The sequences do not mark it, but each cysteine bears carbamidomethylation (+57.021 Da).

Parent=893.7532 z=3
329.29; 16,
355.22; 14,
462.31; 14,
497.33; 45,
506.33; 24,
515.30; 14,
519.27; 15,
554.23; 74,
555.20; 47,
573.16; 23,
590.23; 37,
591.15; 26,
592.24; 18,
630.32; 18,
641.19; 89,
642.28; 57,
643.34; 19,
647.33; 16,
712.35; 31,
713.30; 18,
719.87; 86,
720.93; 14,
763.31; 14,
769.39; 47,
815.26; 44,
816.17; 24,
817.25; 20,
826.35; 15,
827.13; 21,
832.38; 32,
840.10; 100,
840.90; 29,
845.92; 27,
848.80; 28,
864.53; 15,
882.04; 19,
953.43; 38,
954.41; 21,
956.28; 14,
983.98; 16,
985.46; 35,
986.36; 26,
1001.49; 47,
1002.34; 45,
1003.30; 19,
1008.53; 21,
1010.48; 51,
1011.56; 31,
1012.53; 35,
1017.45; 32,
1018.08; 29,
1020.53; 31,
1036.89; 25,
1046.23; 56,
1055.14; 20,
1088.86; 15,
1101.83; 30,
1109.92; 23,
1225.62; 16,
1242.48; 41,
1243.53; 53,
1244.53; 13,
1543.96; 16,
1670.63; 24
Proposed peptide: unassigned

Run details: This sample is of Mus musculus origin. Bone/cartilage: DTT/IAA, 4 M GuHCl, trypsin; plasma and cryomilled skin: urea/SDS extraction, methanol/chloroform precipitation, trypsin; C18 SPE. Nano-LC (50 cm EASY-Spray, 60 min gradient) on Orbitrap Fusion Lumos or Q Exactive HF. Sample details: treatment: pulsed SILAC heavy lysine diet. For digestion, trypsin was used. Peptide fragmentation: CID. The fragment scans are low resolution (about ±0.5 m/z).